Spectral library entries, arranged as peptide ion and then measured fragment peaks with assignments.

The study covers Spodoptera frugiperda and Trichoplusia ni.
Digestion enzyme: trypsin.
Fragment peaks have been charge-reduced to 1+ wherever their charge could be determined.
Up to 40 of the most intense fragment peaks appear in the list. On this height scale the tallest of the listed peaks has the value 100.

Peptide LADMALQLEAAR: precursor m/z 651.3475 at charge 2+
136.075 ... 4.0
143.118 ... 14.7
157.134 ... 22.9 a2
175.120 ... 14.1 y1
183.149 ... 6.5
185.129 ... 22.8 b2
203.085 ... 3.7 internal MA
211.145 ... 3.7
219.080 ... 5.0 internal DM-28
239.095 ... 4.1
246.156 ... 4.6 y2
247.075 ... 8.5 internal DM
300.156 ... 60.6 b3
317.194 ... 12.0 y3
318.112 ... 23.9 internal ADM
326.172 ... 4.3
355.070 ... 7.2
355.198 ... 5.5
359.028 ... 21.6
371.194 ... 4.3 internal QLE
389.148 ... 13.5 internal ADMA
429.089 ... 8.2
431.194 ... 7.5 b4
446.236 ... 18.5 y4
474.237 ... 5.3 a5
492.241 ... 8.2
502.234 ... 13.4 b5
559.322 ... 35.3 y5
591.312 ... 4.3
662.347 ... 5.4
669.368 ... 4.8 y6-18
670.357 ... 8.9 y6-17
687.378 ... 69.5 y6
800.463 ... 100.0 y7
871.500 ... 95.9 y8
1002.541 ... 39.6 y9
1004.629 ... 8.4
1091.547 ... 15.1
1117.568 ... 89.5 y10
1188.607 ... 30.7 y11
ID confidence: 99%